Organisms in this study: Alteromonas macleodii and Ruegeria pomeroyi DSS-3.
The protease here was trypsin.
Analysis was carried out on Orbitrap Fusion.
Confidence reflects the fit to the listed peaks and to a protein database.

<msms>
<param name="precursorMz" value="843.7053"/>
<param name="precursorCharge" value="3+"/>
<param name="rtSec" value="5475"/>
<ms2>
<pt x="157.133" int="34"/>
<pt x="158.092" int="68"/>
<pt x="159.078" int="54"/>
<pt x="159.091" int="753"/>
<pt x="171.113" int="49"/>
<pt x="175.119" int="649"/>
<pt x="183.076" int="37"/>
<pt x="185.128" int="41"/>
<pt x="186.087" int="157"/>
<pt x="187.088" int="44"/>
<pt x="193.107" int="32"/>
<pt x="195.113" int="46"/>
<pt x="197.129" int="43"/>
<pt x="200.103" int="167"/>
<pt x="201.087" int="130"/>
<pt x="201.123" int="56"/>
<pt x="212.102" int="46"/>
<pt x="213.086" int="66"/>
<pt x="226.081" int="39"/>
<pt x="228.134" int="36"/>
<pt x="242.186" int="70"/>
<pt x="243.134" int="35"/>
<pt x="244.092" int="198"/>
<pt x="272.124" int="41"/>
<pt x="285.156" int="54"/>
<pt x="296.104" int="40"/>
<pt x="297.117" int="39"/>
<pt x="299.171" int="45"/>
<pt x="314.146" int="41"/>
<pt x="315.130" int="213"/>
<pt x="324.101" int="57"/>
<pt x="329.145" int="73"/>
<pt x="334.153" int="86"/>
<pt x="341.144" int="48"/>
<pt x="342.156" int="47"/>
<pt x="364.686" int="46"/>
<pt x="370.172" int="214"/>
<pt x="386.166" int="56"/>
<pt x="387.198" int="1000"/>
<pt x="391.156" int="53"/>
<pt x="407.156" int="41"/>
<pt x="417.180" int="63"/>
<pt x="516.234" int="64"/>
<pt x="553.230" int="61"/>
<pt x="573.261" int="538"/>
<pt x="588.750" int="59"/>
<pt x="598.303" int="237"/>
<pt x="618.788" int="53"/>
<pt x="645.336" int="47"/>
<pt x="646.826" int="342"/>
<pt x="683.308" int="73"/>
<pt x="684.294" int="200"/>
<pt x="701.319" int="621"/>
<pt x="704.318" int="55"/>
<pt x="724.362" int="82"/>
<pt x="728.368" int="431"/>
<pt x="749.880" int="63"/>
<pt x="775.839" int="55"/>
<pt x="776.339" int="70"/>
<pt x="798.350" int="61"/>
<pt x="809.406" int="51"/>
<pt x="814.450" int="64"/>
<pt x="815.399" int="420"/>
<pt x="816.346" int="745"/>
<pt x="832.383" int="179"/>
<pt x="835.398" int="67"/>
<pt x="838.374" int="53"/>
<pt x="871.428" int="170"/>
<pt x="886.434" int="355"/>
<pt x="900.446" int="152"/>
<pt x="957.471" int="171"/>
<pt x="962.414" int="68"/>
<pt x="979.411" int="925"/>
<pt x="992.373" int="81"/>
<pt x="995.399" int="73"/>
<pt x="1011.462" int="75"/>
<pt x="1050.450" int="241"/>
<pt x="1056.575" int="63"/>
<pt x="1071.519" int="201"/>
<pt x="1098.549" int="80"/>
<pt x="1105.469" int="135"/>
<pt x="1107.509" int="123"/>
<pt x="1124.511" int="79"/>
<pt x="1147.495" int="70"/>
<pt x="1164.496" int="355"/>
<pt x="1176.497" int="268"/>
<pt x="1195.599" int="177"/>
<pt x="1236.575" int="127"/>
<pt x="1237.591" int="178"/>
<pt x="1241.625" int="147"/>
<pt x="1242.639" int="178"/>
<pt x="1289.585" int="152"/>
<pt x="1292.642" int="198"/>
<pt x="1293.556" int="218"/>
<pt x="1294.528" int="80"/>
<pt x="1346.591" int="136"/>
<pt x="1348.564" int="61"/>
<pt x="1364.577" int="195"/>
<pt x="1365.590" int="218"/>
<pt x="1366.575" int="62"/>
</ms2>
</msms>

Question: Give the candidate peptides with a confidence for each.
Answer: LKEMSDQFWAENAYDQGEPDR [99%]

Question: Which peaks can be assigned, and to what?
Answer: 158.092 [y1-NH3]; 159.091 [imm. W]; 175.119 [y1]; 183.076 [internal AE-H2O]; 186.087 [internal NA]; 201.087 [internal AE]; 213.086 [internal PD]; 242.186 [b2]; 244.092 [internal DQ]; 297.117 [internal AEN-H2O]; 315.130 [internal AEN]; 334.153 [internal FW]; 342.156 [y6-H2O^2+]; 370.172 [y3-NH3]; 386.166 [internal AENA]; 387.198 [y3]; 407.156 [internal YDQ]; 516.234 [y4]; 573.261 [y5]; 618.788 [b10^2+]; 683.308 [b11^2+]; 684.294 [y6-NH3]; 701.319 [y6]; 704.318 [b6]; 775.839 [b13^2+]; 776.339 [b13^2+ isotope]; 798.350 [y7-H2O]; 816.346 [y7]; 832.383 [b7]; 962.414 [b8-NH3]; 979.411 [y8]; 1050.450 [y9]; 1164.496 [y10]; 1236.575 [b10]; 1293.556 [y11]; 1348.564 [b11-NH3]; 1364.577 [y12]; 1365.590 [b11]